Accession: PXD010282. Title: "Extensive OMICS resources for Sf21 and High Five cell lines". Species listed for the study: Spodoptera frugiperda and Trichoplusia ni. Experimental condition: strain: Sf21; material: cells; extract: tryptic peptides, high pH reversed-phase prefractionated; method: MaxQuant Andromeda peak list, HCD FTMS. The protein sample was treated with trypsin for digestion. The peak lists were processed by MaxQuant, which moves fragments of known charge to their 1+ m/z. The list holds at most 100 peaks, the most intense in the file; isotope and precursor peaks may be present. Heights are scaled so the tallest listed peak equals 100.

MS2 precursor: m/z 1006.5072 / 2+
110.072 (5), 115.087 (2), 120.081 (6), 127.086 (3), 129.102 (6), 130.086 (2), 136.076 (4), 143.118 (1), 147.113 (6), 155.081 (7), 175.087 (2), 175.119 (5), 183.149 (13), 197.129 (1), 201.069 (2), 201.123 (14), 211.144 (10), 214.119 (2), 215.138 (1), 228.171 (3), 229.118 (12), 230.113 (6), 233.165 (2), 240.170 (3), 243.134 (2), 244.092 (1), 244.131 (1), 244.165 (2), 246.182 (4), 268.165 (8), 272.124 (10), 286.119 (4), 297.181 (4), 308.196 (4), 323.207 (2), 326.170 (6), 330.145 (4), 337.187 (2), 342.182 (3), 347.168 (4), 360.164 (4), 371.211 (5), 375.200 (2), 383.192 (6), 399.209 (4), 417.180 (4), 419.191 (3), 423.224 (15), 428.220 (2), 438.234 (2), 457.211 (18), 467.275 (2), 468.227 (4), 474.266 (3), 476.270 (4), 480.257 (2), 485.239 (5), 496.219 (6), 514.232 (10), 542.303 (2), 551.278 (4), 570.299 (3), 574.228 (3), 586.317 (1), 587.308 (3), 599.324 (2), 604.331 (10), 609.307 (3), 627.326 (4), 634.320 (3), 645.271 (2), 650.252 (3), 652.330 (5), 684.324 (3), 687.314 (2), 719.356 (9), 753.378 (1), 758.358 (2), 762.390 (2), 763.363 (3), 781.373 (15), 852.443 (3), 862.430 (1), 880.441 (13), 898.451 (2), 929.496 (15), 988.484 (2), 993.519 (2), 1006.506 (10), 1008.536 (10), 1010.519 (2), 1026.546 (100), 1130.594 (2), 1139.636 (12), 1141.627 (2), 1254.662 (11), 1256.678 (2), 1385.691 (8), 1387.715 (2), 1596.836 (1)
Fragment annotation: 127.086 -> internal GP-28 | 129.102 -> y1-18 | 130.086 -> y1-17 | 147.113 -> y1 | 155.081 -> internal GP | 183.149 -> internal PL-28 | 201.123 -> a2 | 211.144 -> internal PL | 228.171 -> y2-18 | 229.118 -> b2 | 230.113 -> internal QT | 244.092 -> internal DQ | 246.182 -> y2 | 268.165 -> internal GPL | 308.196 -> internal LPP | 326.170 -> internal DLP | 360.164 -> b3 | 399.209 -> internal LMGP | 417.180 -> b4 | 423.224 -> internal DLPP | 457.211 -> internal PLMD | 476.270 -> y4 | 496.219 -> b5-18 | 514.232 -> b5 | 570.299 -> internal PLMDL | 586.317 -> y5-18 | 587.308 -> y5-17 | 599.324 -> a6 | 604.331 -> y5 | 609.307 -> b6-18 | 627.326 -> b6 | 652.330 -> internal PPIDQT | 684.324 -> internal PIDQTE | 719.356 -> y6 | 758.358 -> b7 | 929.496 -> y8 | 1006.506 -> prec^2 | 1008.536 -> y9-18 | 1026.546 -> y9 | 1139.636 -> y10 | 1254.662 -> y11 | 1385.691 -> y12
Proposed sequence: DLMGPLMDLPPIDQTEVK
Conf.: 99%
Mods: none; Explained intensity: 67%; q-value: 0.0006